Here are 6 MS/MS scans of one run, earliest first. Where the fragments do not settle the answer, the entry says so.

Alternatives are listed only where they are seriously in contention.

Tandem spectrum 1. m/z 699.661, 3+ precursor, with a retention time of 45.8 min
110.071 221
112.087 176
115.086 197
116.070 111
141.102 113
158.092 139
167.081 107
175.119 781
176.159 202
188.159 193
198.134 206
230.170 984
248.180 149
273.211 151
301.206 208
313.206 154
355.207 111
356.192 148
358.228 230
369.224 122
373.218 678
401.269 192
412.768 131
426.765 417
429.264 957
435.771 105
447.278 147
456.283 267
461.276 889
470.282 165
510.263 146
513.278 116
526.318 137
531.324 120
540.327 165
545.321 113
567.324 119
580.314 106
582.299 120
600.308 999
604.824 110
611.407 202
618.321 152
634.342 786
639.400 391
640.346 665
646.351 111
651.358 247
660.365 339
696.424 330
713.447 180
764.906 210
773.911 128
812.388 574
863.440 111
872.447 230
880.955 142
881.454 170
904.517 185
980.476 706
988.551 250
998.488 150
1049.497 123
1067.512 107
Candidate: [TMT6plex]-AGAPLGRS[Phospho]PAPDSAS[Phospho]PTR - 0.95
Explained intensity: 58%
Organism: Homo sapiens
Precursor neutral mass: 2095.961 Da
Residues whose order the peaks leave open: P9-S15, P16-T17
Matched peaks:
110.071 221 [unassigned]
112.087 176 [immonium R-NH3]
115.086 197 [unassigned]
116.070 111 [unassigned]
141.102 113 [unassigned]
158.092 139 [y1-NH3]
167.081 107 [unassigned]
175.119 781 [y1]
176.159 202 [unassigned]
188.159 193 [unassigned]
198.134 206 [unassigned]
230.170 984 [tag ion]
248.180 149 [unassigned]
273.211 151 [a1]
301.206 208 [b1]
313.206 154 [unassigned]
355.207 111 [y3-H2O]
356.192 148 [y3-NH3]
358.228 230 [b2]
369.224 122 [unassigned]
373.218 678 [y3]
401.269 192 [a3]
412.768 131 [unassigned]
426.765 417 [b7^2]
429.264 957 [b3]
435.771 105 [unassigned]
447.278 147 [unassigned]
456.283 267 [unassigned]
461.276 889 [b8-H3PO4^2]
470.282 165 [unassigned]
510.263 146 [b8^2]
513.278 116 [y5-H3PO4]
526.318 137 [b4]
531.324 120 [unassigned]
540.327 165 [unassigned]
545.321 113 [b10-H3PO4^2]
567.324 119 [unassigned]
580.314 106 [unassigned]
582.299 120 [unassigned]
600.308 999 [y6-H3PO4]
604.824 110 [unassigned]
611.407 202 [a5]
618.321 152 [unassigned]
634.342 786 [unassigned]
639.400 391 [b5]
640.346 665 [unassigned]
646.351 111 [unassigned]
651.358 247 [b12-H3PO4^2]
660.365 339 [unassigned]
696.424 330 [b6]
713.447 180 [unassigned]
764.906 210 [unassigned]
773.911 128 [unassigned]
812.388 574 [y8-H3PO4]
863.440 111 [unassigned]
872.447 230 [unassigned]
880.955 142 [unassigned]
881.454 170 [unassigned]
904.517 185 [unassigned]
980.476 706 [y10-H3PO4]
988.551 250 [unassigned]
998.488 150 [unassigned]
1049.497 123 [unassigned]
1067.512 107 [unassigned]

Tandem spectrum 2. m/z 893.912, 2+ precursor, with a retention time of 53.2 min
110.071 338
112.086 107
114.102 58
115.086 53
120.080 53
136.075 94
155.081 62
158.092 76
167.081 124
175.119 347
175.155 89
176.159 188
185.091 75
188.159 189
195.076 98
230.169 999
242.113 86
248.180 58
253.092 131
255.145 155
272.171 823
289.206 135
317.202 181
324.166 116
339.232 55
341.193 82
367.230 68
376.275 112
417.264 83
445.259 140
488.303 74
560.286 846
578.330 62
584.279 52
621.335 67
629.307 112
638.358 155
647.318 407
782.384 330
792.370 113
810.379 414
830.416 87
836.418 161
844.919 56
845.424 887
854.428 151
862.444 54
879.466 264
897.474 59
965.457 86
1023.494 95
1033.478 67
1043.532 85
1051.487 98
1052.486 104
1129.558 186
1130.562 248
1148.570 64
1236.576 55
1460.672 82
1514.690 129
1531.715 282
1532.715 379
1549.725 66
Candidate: [TMT6plex]-SQDSYPGSPSLS[Phospho]PR - 0.98
Explained intensity: 61%
Organism: Homo sapiens
Precursor neutral mass: 1785.809 Da
Residues whose order the peaks leave open: P6-S8, P9-S12
Matched peaks:
110.071 338 [unassigned]
112.086 107 [immonium R-NH3]
114.102 58 [unassigned]
115.086 53 [unassigned]
120.080 53 [unassigned]
136.075 94 [immonium Y]
155.081 62 [int. PG]
158.092 76 [y1-NH3]
167.081 124 [int. SP-H2O]
175.119 347 [y1]
175.155 89 [unassigned]
176.159 188 [unassigned]
185.091 75 [int. SP]
188.159 189 [unassigned]
195.076 98 [unassigned]
230.169 999 [tag ion]
242.113 86 [int. PGS]
248.180 58 [unassigned]
253.092 131 [unassigned]
255.145 155 [y2-NH3]
272.171 823 [y2]
289.206 135 [a1]
317.202 181 [b1]
324.166 116 [unassigned]
339.232 55 [unassigned]
341.193 82 [y3-H3PO4]
367.230 68 [unassigned]
376.275 112 [unassigned]
417.264 83 [a2]
445.259 140 [b2]
488.303 74 [unassigned]
560.286 846 [b3]
578.330 62 [unassigned]
584.279 52 [unassigned]
621.335 67 [unassigned]
629.307 112 [b4-H2O]
638.358 155 [y6-H3PO4]
647.318 407 [b4]
782.384 330 [a5]
792.370 113 [b5-H2O]
810.379 414 [b5]
830.416 87 [unassigned]
836.418 161 [unassigned]
844.919 56 [precursor-H3PO4^2]
845.424 887 [unassigned]
854.428 151 [unassigned]
862.444 54 [unassigned]
879.466 264 [y9-H3PO4]
897.474 59 [unassigned]
965.457 86 [unassigned]
1023.494 95 [a8]
1033.478 67 [b8-H2O]
1043.532 85 [unassigned]
1051.487 98 [b8]
1052.486 104 [b8+i]
1129.558 186 [y11-H3PO4]
1130.562 248 [y11-H3PO4+i]
1148.570 64 [unassigned]
1236.576 55 [unassigned]
1460.672 82 [unassigned]
1514.690 129 [unassigned]
1531.715 282 [unassigned]
1532.715 379 [unassigned]
1549.725 66 [unassigned]

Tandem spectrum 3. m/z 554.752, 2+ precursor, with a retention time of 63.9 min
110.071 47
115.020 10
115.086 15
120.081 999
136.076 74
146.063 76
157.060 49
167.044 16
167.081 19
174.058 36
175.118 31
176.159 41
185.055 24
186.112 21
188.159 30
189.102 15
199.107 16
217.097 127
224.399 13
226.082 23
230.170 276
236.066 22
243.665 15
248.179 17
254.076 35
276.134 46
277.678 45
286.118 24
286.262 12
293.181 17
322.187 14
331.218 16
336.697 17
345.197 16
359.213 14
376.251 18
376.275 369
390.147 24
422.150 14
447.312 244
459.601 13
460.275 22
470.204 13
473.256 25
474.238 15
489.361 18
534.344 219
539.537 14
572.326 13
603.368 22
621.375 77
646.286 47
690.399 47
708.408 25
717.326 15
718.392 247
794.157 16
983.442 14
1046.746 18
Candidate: [Acetyl]-MFS[Phospho]SSAK[TMT6plex] - 0.98
Explained intensity: 63%
Organism: Homo sapiens
Precursor neutral mass: 1107.489 Da
Residues whose order the peaks leave open: F2-S3
Matched peaks:
110.071 47 [unassigned]
115.020 10 [unassigned]
115.086 15 [unassigned]
120.081 999 [immonium F]
136.076 74 [unassigned]
146.063 76 [a1]
157.060 49 [unassigned]
167.044 16 [unassigned]
167.081 19 [unassigned]
174.058 36 [b1]
175.118 31 [unassigned]
176.159 41 [unassigned]
185.055 24 [unassigned]
186.112 21 [unassigned]
188.159 30 [unassigned]
189.102 15 [unassigned]
199.107 16 [unassigned]
217.097 127 [unassigned]
224.399 13 [unassigned]
226.082 23 [unassigned]
230.170 276 [tag ion]
236.066 22 [unassigned]
243.665 15 [unassigned]
248.179 17 [unassigned]
254.076 35 [unassigned]
276.134 46 [unassigned]
277.678 45 [unassigned]
286.118 24 [unassigned]
286.262 12 [unassigned]
293.181 17 [unassigned]
322.187 14 [unassigned]
331.218 16 [unassigned]
336.697 17 [unassigned]
345.197 16 [unassigned]
359.213 14 [unassigned]
376.251 18 [unassigned]
376.275 369 [y1]
390.147 24 [b3-H3PO4]
422.150 14 [unassigned]
447.312 244 [y2]
459.601 13 [unassigned]
460.275 22 [unassigned]
470.204 13 [unassigned]
473.256 25 [unassigned]
474.238 15 [unassigned]
489.361 18 [unassigned]
534.344 219 [y3]
539.537 14 [unassigned]
572.326 13 [unassigned]
603.368 22 [y4-H2O]
621.375 77 [y4]
646.286 47 [unassigned]
690.399 47 [y5-H3PO4]
708.408 25 [unassigned]
717.326 15 [unassigned]
718.392 247 [unassigned]
794.157 16 [unassigned]
983.442 14 [unassigned]
1046.746 18 [unassigned]

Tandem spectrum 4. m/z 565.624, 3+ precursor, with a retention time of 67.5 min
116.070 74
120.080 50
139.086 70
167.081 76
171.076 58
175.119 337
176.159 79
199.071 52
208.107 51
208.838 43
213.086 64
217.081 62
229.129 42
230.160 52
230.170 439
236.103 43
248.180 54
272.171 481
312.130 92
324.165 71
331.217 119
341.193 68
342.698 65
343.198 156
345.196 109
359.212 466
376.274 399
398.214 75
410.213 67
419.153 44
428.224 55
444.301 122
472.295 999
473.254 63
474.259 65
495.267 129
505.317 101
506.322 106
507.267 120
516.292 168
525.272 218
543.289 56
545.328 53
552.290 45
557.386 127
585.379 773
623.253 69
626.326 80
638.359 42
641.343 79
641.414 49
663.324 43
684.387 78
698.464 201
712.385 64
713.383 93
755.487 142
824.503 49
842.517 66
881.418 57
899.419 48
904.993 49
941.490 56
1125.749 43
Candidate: [TMT6plex]-ELILGSETPSS[Phospho]PR - 0.95
Explained intensity: 61%
Organism: Homo sapiens
Precursor neutral mass: 1693.850 Da
Residues whose order the peaks leave open: E7-T8, P9-S11
Matched peaks:
116.070 74 [unassigned]
120.080 50 [unassigned]
139.086 70 [unassigned]
167.081 76 [unassigned]
171.076 58 [unassigned]
175.119 337 [y1]
176.159 79 [unassigned]
199.071 52 [int. SE-H2O]
208.107 51 [unassigned]
208.838 43 [unassigned]
213.086 64 [unassigned]
217.081 62 [int. SE]
229.129 42 [unassigned]
230.160 52 [unassigned]
230.170 439 [tag ion]
236.103 43 [unassigned]
248.180 54 [unassigned]
272.171 481 [y2]
312.130 92 [y5^2]
324.165 71 [unassigned]
331.217 119 [a1]
341.193 68 [y3-H3PO4]
342.698 65 [unassigned]
343.198 156 [unassigned]
345.196 109 [unassigned]
359.212 466 [b1]
376.274 399 [unassigned]
398.214 75 [unassigned]
410.213 67 [unassigned]
419.153 44 [unassigned]
428.224 55 [y4-H3PO4]
444.301 122 [a2]
472.295 999 [b2]
473.254 63 [unassigned]
474.259 65 [unassigned]
495.267 129 [unassigned]
505.317 101 [unassigned]
506.322 106 [unassigned]
507.267 120 [unassigned]
516.292 168 [unassigned]
525.272 218 [y5-H3PO4]
543.289 56 [unassigned]
545.328 53 [unassigned]
552.290 45 [unassigned]
557.386 127 [a3]
585.379 773 [b3]
623.253 69 [y5]
626.326 80 [y6-H3PO4]
638.359 42 [unassigned]
641.343 79 [unassigned]
641.414 49 [unassigned]
663.324 43 [unassigned]
684.387 78 [unassigned]
698.464 201 [b4]
712.385 64 [unassigned]
713.383 93 [unassigned]
755.487 142 [b5]
824.503 49 [b6-H2O]
842.517 66 [b6]
881.418 57 [unassigned]
899.419 48 [y9-H3PO4]
904.993 49 [unassigned]
941.490 56 [unassigned]
1125.749 43 [unassigned]

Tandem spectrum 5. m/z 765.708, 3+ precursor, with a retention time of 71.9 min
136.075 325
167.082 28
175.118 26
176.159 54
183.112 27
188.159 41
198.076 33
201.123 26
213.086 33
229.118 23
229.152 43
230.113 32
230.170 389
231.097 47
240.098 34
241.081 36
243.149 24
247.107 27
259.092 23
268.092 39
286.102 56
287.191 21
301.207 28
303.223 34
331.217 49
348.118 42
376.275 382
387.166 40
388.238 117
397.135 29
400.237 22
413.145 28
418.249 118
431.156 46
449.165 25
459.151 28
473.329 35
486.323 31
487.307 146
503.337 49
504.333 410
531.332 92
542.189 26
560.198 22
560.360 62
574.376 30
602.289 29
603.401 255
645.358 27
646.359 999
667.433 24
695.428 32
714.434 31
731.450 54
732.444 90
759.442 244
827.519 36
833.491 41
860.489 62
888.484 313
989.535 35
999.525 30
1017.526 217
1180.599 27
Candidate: [TMT6plex]-TSLDIEEYS[Phospho]DTEVQK[TMT6plex] - 0.90; [TMT6plex]-TSLDIEEY[Phospho]SDTEVQK[TMT6plex] - 0.10
Explained intensity: 80%
Organism: Homo sapiens
Precursor neutral mass: 2294.102 Da
Residues whose order the peaks leave open: S9-D10
Matched peaks for the leading candidate:
136.075 325 [immonium Y]
167.082 28 [unassigned]
175.118 26 [unassigned]
176.159 54 [unassigned]
183.112 27 [int. SL-H2O]
188.159 41 [unassigned]
198.076 33 [unassigned]
201.123 26 [int. SL]
213.086 33 [int. TE-H2O]
229.118 23 [int. LD]
229.152 43 [unassigned]
230.113 32 [unassigned]
230.170 389 [tag ion]
231.097 47 [int. TE]
240.098 34 [unassigned]
241.081 36 [int. EE-H2O]
243.149 24 [unassigned]
247.107 27 [unassigned]
259.092 23 [int. EE]
268.092 39 [unassigned]
286.102 56 [unassigned]
287.191 21 [unassigned]
301.207 28 [unassigned]
303.223 34 [a1]
331.217 49 [b1]
348.118 42 [unassigned]
376.275 382 [y1]
387.166 40 [unassigned]
388.238 117 [unassigned]
397.135 29 [unassigned]
400.237 22 [b2-H2O]
413.145 28 [unassigned]
418.249 118 [b2]
431.156 46 [unassigned]
449.165 25 [unassigned]
459.151 28 [unassigned]
473.329 35 [unassigned]
486.323 31 [y2-H2O]
487.307 146 [y2-NH3]
503.337 49 [a3]
504.333 410 [y2]
531.332 92 [b3]
542.189 26 [unassigned]
560.198 22 [unassigned]
560.360 62 [unassigned]
574.376 30 [unassigned]
602.289 29 [unassigned]
603.401 255 [y3]
645.358 27 [unassigned]
646.359 999 [b4]
667.433 24 [unassigned]
695.428 32 [unassigned]
714.434 31 [y4-H2O]
731.450 54 [a5]
732.444 90 [y4]
759.442 244 [b5]
827.519 36 [unassigned]
833.491 41 [y5]
860.489 62 [a6]
888.484 313 [b6]
989.535 35 [a7]
999.525 30 [b7-H2O]
1017.526 217 [b7]
1180.599 27 [b8]

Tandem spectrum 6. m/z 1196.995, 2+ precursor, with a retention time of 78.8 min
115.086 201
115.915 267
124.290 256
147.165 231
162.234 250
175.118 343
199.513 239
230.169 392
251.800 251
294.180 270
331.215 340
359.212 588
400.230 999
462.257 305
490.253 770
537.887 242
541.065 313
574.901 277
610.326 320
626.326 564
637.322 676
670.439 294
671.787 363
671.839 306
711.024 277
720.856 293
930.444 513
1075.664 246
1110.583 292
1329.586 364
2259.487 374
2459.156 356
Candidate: [TMT6plex]-EMFPYEAST[Phospho]PTGIS[Phospho]ASC[Carbamidomethyl]R - 0.15; [TMT6plex]-EMFPYEAST[Phospho]PTGISAS[Phospho]C[Carbamidomethyl]R - 0.15; [TMT6plex]-EMFPY[Phospho]EASTPTGIS[Phospho]ASC[Carbamidomethyl]R - 0.10; [TMT6plex]-EMFPY[Phospho]EASTPTGISAS[Phospho]C[Carbamidomethyl]R - 0.10
Precursor neutral mass: 2391.975 Da
Matched peaks for the leading candidate:
115.086 201 [unassigned]
115.915 267 [unassigned]
124.290 256 [unassigned]
147.165 231 [unassigned]
162.234 250 [unassigned]
175.118 343 [y1]
199.513 239 [unassigned]
230.169 392 [tag ion]
251.800 251 [unassigned]
294.180 270 [unassigned]
331.215 340 [a1]
359.212 588 [b1]
400.230 999 [unassigned]
462.257 305 [a2]
490.253 770 [b2]
537.887 242 [unassigned]
541.065 313 [unassigned]
574.901 277 [unassigned]
610.326 320 [unassigned]
626.326 564 [unassigned]
637.322 676 [b3]
670.439 294 [unassigned]
671.787 363 [unassigned]
671.839 306 [unassigned]
711.024 277 [unassigned]
720.856 293 [unassigned]
930.444 513 [y9-H3PO4]
1075.664 246 [unassigned]
1110.583 292 [unassigned]
1329.586 364 [unassigned]
2259.487 374 [unassigned]
2459.156 356 [unassigned]

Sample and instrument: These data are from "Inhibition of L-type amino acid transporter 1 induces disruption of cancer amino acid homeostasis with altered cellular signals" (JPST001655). The biological material was derived from Homo sapiens. Sample conditions: material: biliary tract cancer cells; strain: KKU-055; time: 30 min; extract: Fe(III)-IMAC phosphopeptide enrichment. The sample was digested using trypsin. Spectrometer: Q Exactive.